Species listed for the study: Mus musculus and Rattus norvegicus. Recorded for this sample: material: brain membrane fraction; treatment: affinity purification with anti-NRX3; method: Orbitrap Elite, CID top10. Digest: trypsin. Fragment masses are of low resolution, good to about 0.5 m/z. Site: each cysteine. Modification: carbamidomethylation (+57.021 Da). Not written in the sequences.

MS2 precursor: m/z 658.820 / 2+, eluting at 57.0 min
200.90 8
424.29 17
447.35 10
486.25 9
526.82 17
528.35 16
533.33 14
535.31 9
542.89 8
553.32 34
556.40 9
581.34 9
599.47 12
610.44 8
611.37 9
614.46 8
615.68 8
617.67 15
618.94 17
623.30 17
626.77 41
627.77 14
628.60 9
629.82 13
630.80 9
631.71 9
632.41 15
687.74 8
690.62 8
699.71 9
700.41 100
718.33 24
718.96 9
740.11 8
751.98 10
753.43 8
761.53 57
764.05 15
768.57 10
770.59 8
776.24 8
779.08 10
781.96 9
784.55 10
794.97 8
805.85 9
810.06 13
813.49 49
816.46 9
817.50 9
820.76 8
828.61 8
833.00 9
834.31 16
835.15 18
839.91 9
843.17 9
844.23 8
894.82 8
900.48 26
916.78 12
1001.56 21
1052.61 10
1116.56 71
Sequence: SLS[Formyl]TSIFEGGYK (85%) or SLST[Formyl]SIFEGGYK (5%)
Calculated monoisotopic mass: 1315.6296 Da
Explained intensity: 34%
Cleavages seen: 7 of 11
Neutral mass: 1315.625 Da
Order taken from the database: S1-L2, G9-K12
Peak labels (best match): 700.41 = y6, 1116.56 = y10, 813.49 = y7, 553.32 = y5, 900.48 = y8, 1001.56 = y9, 424.29 = y4, 535.31 = y5-18, 486.25 = b5-18